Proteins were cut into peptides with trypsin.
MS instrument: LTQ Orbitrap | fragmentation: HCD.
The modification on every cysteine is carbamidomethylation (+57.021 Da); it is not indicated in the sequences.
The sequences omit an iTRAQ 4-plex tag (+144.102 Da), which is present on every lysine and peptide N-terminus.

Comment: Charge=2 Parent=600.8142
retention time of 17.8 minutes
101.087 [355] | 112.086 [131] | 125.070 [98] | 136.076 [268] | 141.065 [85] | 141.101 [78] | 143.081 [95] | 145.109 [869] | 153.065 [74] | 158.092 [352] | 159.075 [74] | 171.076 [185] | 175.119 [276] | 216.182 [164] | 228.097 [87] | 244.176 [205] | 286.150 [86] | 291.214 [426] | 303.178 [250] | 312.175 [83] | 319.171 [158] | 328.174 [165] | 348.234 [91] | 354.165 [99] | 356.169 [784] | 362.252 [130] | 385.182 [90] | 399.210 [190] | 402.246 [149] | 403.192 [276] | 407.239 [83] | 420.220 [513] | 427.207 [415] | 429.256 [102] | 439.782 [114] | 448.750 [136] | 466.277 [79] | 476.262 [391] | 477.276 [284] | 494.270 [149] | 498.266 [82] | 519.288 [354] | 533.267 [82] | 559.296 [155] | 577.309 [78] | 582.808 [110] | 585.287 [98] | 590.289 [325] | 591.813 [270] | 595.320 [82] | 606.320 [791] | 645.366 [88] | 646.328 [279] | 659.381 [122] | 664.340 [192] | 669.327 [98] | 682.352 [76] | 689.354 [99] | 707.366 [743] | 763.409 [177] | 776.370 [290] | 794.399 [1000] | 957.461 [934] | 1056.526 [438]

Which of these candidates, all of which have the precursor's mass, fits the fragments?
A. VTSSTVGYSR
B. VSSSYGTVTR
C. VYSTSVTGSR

The answer is C.

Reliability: 90%
Peak assignments: 794.399 [y8], 957.461 [y9], 145.109 [whole tag], 606.320 [y6], 707.366 [y7], 420.220 [y4], 476.262 [b3-H2O], 519.288 [y5], 158.092 [y1-NH3], 175.119 [y1], 403.192 [y4-NH3], 591.813 [precursor-H2O^2], 136.076 [imm Y], 244.176 [b1], 664.340 [b5-H2O], 763.409 [b6-H2O], 216.182 [a1], 319.171 [y3], 494.270 [b3], 112.086 [imm R-NH3], 689.354 [y7-H2O], 141.065 [int. TG-H2O], 407.239 [b2], 595.320 [b4], 466.277 [a3], 577.309 [b4-H2O], 682.352 [b5], 159.075 [int. TG]